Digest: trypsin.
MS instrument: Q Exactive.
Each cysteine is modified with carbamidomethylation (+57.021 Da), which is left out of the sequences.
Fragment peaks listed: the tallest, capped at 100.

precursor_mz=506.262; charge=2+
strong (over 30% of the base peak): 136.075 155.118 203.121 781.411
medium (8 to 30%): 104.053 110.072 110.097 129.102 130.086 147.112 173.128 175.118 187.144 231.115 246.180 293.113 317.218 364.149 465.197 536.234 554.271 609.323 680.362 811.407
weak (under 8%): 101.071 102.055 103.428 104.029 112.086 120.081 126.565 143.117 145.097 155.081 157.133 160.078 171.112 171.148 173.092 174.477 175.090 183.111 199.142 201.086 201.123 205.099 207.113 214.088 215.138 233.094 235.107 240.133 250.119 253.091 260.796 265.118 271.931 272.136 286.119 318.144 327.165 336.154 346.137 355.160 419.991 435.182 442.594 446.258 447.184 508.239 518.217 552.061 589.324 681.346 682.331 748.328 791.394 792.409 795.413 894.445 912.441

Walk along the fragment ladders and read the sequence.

Since the precursor at m/z 506.262 has charge 2+, its neutral mass is 1010.509 Da.

y series (read from the C-terminus; start 19.018, water plus a proton):
y1 147.112: +128.094 = K
y2 246.180: +99.068 = V
y3 317.218: +71.038 = A
y4 446.258: +129.040 = E
y5 609.323: +163.065 = Y
y6 680.362: +71.039 = A
y7 781.411: +101.049 = T
y8 912.441: +131.030 = M
MH+ minus the last y ion: 99.08 = V

The peptide VMTAYEAVK is the match, with a theoretical mass of 1010.511 Da.

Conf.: 0.99
Peak identities: 102.06 [imm. E], 104.05 [imm. M], 129.10 [y1-H2O], 130.09 [y1-NH3], 136.08 [imm. Y], 147.11 [y1], 203.12 [a2], 231.12 [b2], 246.18 [y2], 317.22 [y3], 318.14 [TAY-H2O internal], 336.15 [TAY internal], 346.14 [AYE-H2O internal], 364.15 [AYE internal], 446.26 [y4], 465.20 [TAYE internal], 609.32 [y5], 680.36 [y6], 748.33 [b7-H2O], 781.41 [y7], 894.45 [y8-H2O], 912.44 [y8]